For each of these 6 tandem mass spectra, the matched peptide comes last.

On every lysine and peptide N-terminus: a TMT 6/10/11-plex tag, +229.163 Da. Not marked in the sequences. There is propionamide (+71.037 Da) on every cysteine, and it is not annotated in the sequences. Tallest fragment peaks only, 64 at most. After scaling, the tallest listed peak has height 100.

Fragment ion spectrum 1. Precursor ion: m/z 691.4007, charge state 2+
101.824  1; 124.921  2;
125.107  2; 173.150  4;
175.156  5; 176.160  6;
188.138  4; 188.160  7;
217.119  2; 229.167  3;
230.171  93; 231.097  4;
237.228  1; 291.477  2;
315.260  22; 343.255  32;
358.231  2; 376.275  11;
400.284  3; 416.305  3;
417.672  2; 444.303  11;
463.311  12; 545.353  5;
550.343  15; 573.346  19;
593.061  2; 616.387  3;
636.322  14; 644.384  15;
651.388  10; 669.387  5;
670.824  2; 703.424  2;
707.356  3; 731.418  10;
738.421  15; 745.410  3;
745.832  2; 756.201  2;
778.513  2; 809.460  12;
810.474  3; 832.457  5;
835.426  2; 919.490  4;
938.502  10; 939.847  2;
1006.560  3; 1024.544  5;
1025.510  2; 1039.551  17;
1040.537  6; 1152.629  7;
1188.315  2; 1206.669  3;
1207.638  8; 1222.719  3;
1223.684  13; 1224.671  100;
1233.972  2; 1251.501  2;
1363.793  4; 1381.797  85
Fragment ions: y1 +K at 376.28; y2 +S at 463.31; y3 +S at 550.34; y4 +T at 651.39; y5 +S at 738.42; y6 +A at 809.46; y7 +E at 938.50; y8 +T at 1039.55; b1 +L at 343.26; b2 +T at 444.30; b3 +E at 573.35; b4 +A at 644.38; b5 +S at 731.42; b6 +T at 832.46; b7 +S at 919.49; a1 at 315.26; a2 at 416.31; a3 at 545.35; a4 at 616.39; a5 at 703.42; parent at 1381.80; cleaved tag at 230.17
Match: LTEASTSSK, 0.99
Chemical formula: C53[13C]8H106N12[15N]2O21; Species: Mus musculus

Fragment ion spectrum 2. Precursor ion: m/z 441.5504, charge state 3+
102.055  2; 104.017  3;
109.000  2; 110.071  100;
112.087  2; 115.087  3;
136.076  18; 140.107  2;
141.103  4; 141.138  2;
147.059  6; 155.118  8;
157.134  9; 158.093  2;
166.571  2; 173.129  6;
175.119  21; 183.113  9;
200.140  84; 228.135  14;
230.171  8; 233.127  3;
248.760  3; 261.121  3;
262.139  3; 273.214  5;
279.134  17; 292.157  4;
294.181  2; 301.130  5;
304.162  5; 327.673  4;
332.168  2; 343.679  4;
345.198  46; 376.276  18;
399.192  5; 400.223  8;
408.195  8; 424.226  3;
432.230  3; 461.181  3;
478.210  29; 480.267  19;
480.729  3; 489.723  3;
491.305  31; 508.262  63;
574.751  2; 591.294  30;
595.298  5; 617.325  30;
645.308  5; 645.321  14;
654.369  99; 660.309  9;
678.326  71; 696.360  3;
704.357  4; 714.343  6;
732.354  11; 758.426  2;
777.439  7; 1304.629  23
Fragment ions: y1 +R at 175.12; y2 +E at 304.16; y3 +C at 478.21; y4 +L at 591.29; y5 +S at 678.33; y6^2 +H at 408.20; y7^2 +Y at 489.72; b1 +D at 345.20; b2 +Y at 508.26; b3 +H at 645.32; b4 +S at 732.35; y1-NH3 at 158.09; y3-NH3 at 461.18; y5-H2O at 660.31; y6-H2O^2 at 399.19; b4-H2O at 714.34; a2 at 480.27; a3 at 617.33; a4 at 704.36; int. YH at 301.13; immonium E at 102.06; immonium H at 110.07; immonium R-NH3 at 112.09; immonium Y at 136.08; cleaved tag at 230.17
Match: DYHSLCER, 0.99
Chemical formula: C53[13C]4H88N15[15N]O18S; Species: Mus musculus

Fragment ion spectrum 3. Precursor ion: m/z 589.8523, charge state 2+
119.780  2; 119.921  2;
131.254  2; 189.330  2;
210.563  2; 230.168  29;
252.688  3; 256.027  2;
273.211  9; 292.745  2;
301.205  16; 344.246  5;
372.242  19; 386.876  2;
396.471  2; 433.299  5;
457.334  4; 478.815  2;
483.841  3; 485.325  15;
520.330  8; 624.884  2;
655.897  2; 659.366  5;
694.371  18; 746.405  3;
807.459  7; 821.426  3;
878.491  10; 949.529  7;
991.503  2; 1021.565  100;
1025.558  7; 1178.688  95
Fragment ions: y2 +GK at 433.30; y3 +S at 520.33; y4 +C at 694.37; y5 +I at 807.46; y6 +A at 878.49; b1 +A at 301.21; b2 +A at 372.24; b3 +I at 485.33; b4 +C at 659.37; b5 +S at 746.41; a1 at 273.21; a2 at 344.25; a3 at 457.33; parent at 1178.69; cleaved tag at 230.17
Match: AAICSGK, 0.99
Chemical formula: C45[13C]8H93N11[15N]2O14S

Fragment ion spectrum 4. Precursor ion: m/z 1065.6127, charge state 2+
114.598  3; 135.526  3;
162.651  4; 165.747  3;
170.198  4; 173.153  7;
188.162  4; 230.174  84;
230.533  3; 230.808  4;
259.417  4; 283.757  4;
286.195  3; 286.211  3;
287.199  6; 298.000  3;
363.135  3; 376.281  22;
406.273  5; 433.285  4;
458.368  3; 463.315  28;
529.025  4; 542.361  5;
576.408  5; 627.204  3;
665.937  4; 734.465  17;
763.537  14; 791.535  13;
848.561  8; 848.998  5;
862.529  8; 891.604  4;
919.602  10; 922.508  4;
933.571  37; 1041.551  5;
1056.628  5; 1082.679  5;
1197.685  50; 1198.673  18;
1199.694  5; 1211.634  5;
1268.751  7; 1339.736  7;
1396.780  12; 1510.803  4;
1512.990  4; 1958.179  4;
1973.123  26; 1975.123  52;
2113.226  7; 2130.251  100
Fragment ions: y1 +K at 376.28; y2 +S at 463.32; y3 +L at 576.41; y5 +GT at 734.47; y6 +Q at 862.53; y7 +A at 933.57; y11 at 1339.74; y12^2 +K at 849.00; b1 +G at 287.20; b3 +FK at 791.54; b4 +G at 848.56; b5 +A at 919.60; b7 +YD at 1197.69; b9 +AQ at 1396.78; a2 at 406.27; a3 at 763.54; parent-H2O^2 at 1056.63; parent at 2130.25; cleaved tag at 230.17
Match: GFKGAYDAQGTLSK, 0.99
Chemical formula: C88[13C]12H159N20[15N]3O27

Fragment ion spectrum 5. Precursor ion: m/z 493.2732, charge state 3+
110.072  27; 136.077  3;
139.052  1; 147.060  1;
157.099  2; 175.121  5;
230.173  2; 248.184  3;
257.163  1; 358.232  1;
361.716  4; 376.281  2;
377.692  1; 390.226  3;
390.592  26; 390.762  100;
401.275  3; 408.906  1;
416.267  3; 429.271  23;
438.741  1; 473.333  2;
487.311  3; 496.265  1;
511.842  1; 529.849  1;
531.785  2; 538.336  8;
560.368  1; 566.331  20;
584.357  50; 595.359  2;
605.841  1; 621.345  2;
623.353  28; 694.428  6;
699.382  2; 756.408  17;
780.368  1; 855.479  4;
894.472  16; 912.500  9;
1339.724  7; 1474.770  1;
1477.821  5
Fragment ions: y1 +R at 175.12; y4 +AAV at 416.27; y6 +PA at 584.36; y7 +D at 699.38; y8 +G at 756.41; y9 +V at 855.48; y10 +G at 912.50; b2 +AG at 358.23; b3 +A at 429.27; b4 +H at 566.33; b5 +G at 623.35; b6^2 +V at 361.72; b7^2 +G at 390.23; b8 +D at 894.47; b9^2 +P at 496.27; b10^2 +A at 531.79; y2-NH3 at 257.16; a3 at 401.28; a4 at 538.34; a5 at 595.36; parent at 1477.82; int. GV at 157.10; immonium H at 110.07; cleaved tag at 230.17
Match: AGAHGVGDPAAAVR, 0.99
Chemical formula: C60[13C]4H105N20[15N]O19; Species: Mus musculus

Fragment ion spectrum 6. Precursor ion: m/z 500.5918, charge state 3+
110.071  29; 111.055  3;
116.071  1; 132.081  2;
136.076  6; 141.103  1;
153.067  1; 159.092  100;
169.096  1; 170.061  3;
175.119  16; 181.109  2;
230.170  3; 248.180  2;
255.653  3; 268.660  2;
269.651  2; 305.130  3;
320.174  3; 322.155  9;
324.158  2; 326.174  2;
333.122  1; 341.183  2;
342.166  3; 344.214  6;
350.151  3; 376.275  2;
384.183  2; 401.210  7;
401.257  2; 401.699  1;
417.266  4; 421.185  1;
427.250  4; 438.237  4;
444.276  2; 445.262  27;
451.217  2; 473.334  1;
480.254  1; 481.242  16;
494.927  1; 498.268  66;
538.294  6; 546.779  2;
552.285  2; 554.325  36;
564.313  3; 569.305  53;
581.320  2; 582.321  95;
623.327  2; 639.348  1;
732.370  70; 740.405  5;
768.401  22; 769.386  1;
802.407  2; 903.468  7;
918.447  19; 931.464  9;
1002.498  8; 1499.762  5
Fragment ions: y1 +R at 175.12; y4 +PPE at 498.27; y5 +A at 569.31; y6 +Y at 732.37; y7 +W at 918.45; b1 +N at 344.21; b2 +T at 445.26; b3 +H at 582.32; b4 +W at 768.40; b5 +Y at 931.46; b6 +A at 1002.50; y4-H2O at 480.25; y4-NH3 at 481.24; y7-NH3^2 at 451.22; b2-H2O at 427.25; b3-H2O at 564.31; a2 at 417.27; a3 at 554.33; a4 at 740.41; a5 at 903.47; parent at 1499.76; int. AP-CO at 141.10; int. AP at 169.10; int. WY-CO at 322.16; int. PPE at 324.16; int. WY at 350.15; int. WYA at 421.19; immonium H at 110.07; immonium Y at 136.08; immonium W at 159.09; cleaved tag at 230.17
Match: NTHWYAPPER, 0.99
Chemical formula: C66[13C]4H99N18[15N]O18; Species: Mus musculus

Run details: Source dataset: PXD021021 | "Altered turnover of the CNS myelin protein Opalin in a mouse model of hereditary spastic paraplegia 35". Taxonomy: Mus musculus. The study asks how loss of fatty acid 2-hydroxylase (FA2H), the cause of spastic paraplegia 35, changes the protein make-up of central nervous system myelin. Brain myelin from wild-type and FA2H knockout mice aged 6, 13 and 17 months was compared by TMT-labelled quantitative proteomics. Myelin purified from brain by sucrose gradient; acetone precipitation, DTT reduction, acrylamide alkylation, trypsin digestion, TMTsixplex labelling, OFFGEL fractionation (12 fractions), StageTip desalting; Easy-nLC C18 60 min gradient, Orbitrap Velos HCD top10. Cleavage enzyme: trypsin. Run on LTQ Orbitrap Velos. Where isotope peaks gave a fragment's charge, it was converted to its singly charged m/z.